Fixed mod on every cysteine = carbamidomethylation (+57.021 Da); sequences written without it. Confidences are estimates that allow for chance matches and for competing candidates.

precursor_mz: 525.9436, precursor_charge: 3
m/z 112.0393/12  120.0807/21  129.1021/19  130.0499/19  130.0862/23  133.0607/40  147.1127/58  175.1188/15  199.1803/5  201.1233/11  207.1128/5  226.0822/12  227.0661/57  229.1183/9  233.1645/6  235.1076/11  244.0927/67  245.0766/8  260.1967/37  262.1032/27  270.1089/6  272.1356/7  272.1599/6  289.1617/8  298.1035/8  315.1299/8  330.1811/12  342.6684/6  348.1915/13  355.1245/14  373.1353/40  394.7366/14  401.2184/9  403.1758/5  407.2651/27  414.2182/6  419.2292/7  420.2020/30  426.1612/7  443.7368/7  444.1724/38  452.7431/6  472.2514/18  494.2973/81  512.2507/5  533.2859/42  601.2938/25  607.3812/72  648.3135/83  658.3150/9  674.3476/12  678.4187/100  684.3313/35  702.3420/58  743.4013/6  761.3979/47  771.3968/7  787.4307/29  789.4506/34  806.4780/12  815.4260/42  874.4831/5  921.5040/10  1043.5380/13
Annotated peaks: 175.1188: y1 +R; 289.1617: y2 +N; 420.2020: y3 +M; 533.2859: y4 +I; 648.3135: y5 +D; 761.3979: y6 +L; 874.4831: y7 +L; 472.2514: b4; 601.2938: b5 +E; 702.3420: b6 +T; 815.4260: b7 +L; 1043.5380: b9 +LD; 272.1356: y2-NH3; 403.1758: y3-NH3; 684.3313: b6-H2O; 342.6684: b6-H2O++; 674.3476: a6; 787.4307: a7
Candidate sequences: {"RLSDETLLDIMNR": "99%"}
PTMs: none; Precursor error: +0.2 ppm; Share of listed intensity explained: 32%; Cleavages seen: 9 of 12; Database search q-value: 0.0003; Species: Bos taurus; Residues the ladder does not order: R1-D4

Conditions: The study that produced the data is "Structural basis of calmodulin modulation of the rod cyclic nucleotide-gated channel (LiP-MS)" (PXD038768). Species of origin: Bos taurus. Sample conditions: material: rod outer segment membranes. Proteins were digested with trypsin. The fragmentation method was HCD, and the measurements were made on Orbitrap Exploris 480.